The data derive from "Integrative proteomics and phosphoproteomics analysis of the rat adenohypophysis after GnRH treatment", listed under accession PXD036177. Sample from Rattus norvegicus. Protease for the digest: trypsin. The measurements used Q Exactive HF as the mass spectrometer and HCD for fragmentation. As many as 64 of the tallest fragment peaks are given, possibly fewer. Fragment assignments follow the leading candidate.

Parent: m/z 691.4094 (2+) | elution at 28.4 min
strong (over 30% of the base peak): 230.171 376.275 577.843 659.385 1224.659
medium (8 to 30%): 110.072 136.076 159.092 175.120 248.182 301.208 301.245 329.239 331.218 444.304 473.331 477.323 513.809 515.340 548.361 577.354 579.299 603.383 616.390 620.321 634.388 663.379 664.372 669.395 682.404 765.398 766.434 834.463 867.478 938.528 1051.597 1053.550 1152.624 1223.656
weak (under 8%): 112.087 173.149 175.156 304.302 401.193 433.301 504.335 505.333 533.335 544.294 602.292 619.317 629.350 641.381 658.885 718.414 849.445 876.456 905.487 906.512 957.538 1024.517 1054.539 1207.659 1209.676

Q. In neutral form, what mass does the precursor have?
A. 1380.804 Da, found by subtracting 1.00728 from the m/z and multiplying the difference by 2.

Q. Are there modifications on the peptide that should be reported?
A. The answer is yes: a TMT 6/10/11-plex tag on the N-terminus, dioxidation on W5 and a TMT 6/10/11-plex tag on K8.

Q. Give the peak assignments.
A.
cleaved tag 230.17
y1 376.28
precursor-H2O^2 682.40
y3 548.36
b1 331.22
b3 515.34
b2 444.30
b5 834.46
y2 477.32
y5 867.48
b4 616.39
y6 938.53
y7 1051.60
y4 766.43
imm(W) 159.09
b6 905.49

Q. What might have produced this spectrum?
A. [+229.1629]-TLATW[+31.9898]ATK[+229.1629]
Confidence in the match: 0.90
Other candidates: none

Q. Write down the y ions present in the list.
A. y1, y2, y3, y4, y5, y6 and y7.

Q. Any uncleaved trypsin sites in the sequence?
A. Missed sites: 0.